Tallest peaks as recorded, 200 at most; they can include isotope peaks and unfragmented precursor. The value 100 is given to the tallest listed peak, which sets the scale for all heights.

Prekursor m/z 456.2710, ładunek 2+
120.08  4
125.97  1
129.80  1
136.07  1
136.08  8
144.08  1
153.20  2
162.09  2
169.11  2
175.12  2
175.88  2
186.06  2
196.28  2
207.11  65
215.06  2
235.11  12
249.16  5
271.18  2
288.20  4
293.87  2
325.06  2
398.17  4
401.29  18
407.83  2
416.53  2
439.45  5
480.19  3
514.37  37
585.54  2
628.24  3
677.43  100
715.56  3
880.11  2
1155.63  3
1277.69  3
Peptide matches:
1. SFYLLLR - 99%
Modifications: none | Theoretical neutral mass: 910.5276 Da | Bonds covered: 5 of 6 | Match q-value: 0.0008 | Precursor neutral mass: 910.527 Da | Order taken from the database: S1-F2
Assigned peaks: y1 at 175.12, y2 at 288.20, y3 at 401.29, y4 at 514.37, y5 at 677.43, b2 at 235.11, b3 at 398.17, y2-NH3 at 271.18, a2 at 207.11, imm. F at 120.08, imm. Y at 136.08

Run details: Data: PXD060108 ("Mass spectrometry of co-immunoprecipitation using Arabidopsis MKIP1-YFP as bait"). In terms of species, the sample is from Arabidopsis thaliana. Sample conditions: strain: Col-0; extract: anti-YFP co-immunoprecipitate. enzyme=trypsin. Tandem mass spectra were obtained on Q Exactive. Note that fragments of known charge are reported as if singly charged.